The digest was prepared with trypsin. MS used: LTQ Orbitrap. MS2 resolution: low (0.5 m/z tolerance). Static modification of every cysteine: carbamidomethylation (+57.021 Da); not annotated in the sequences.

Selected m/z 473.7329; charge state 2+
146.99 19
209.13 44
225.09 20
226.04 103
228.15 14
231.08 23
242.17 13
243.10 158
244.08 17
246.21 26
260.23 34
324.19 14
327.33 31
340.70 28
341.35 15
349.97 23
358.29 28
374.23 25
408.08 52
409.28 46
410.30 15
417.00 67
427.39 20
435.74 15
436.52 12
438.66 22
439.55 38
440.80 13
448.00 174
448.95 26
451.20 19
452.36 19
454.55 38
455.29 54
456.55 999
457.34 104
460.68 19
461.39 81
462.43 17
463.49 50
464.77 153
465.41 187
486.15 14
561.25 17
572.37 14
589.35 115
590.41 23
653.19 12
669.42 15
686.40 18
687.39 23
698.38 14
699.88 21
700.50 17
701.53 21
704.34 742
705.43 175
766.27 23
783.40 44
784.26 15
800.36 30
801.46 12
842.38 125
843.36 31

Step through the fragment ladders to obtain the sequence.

From precursor m/z 473.7329 and charge 2+, the neutral mass comes to 945.451 Da.

Here is the y series, read from the C-terminus and starting from water plus a proton (19.018):
y2 260.23: +241.21 = a gap (could be K/Q + L/I, in either order)
y3 374.23: +114.00 = N
y4 461.39: +87.16 = S
y5 589.35: +127.96 = K/Q
y6 704.34: +114.99 = D
Spacing between the final y ion and MH+: 242.12 = a gap (could be E + L/I, or K/Q + N, in either order)

b series, read from the N-terminus, starting from a proton (1.007):
b2 243.10: +242.09 = a gap (could be E + L/I, or K/Q + N, in either order)
b3 358.29: +115.19 = D
b(n) 800.36: +442.07 = a gap of unknown composition
From the final b ion to the full peptide (MH+, water subtracted): 128.09 = K/Q

Joining the ladders at b 800.36 and y 260.23: 113.12 = L/I

Sequence with mass gaps: <242.09>D(K/Q)SNL(K/Q). Mass does not tell L from I, so L stands for either.

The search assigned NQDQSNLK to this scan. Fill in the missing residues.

- NQ: calculated 242.102, observed 242.09
The peptide's calculated mass is 945.452 Da.

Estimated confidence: confident, 99%
Marked peaks: 260.23 y2; 374.23 y3; 461.39 y4; 589.35 y5; 704.34 y6; 243.10 b2; 358.29 b3; 800.36 b7; 225.09 b2-H2O; 226.04 b2-NH3; 783.40 b7-NH3; 464.77 parent-H2O²⁺; 462.43 y4+i; 590.41 y5+i; 705.43 y6+i; 784.26 b7-NH3+i; 801.46 b7+i